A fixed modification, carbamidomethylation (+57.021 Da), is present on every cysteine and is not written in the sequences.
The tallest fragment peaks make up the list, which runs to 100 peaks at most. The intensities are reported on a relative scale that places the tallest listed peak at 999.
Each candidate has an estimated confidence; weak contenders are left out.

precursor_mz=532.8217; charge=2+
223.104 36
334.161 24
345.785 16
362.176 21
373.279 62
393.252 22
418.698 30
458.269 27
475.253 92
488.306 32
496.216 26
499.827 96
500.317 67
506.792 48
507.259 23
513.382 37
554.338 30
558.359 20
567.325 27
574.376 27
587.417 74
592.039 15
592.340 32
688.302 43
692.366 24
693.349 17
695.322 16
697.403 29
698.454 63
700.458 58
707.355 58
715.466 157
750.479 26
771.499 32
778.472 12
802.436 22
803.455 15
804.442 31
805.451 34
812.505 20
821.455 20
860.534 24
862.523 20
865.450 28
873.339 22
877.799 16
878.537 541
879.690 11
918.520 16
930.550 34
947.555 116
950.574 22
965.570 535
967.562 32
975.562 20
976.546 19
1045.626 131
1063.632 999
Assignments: 373.279 y3, 587.417 y4, 692.366 b5, 698.454 y5-NH3, 715.466 y5, 805.451 b6, 878.537 y6, 918.520 b7, 947.555 y7-H2O, 965.570 y7
Putative peptide: VSYQK[hydroxyisobutyryl]LLK 90%
Mods: hydroxyisobutyrylation on K5 | Calculated mass: 1063.6277 Da | Source protein: Pre-mRNA-processing-splicing factor 8 (Prpf8, Q99PV0) | Position in protein: 445-452 | Taxon: Mus musculus | Observed mass: 1063.629 Da

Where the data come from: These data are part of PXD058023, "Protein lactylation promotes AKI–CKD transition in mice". Species sampled: Mus musculus. Sample conditions: material: kidney. Protein digestion was performed with trypsin. Instrument | timsTOF Pro. The software merged each recognised isotope cluster into one peak at charge 1.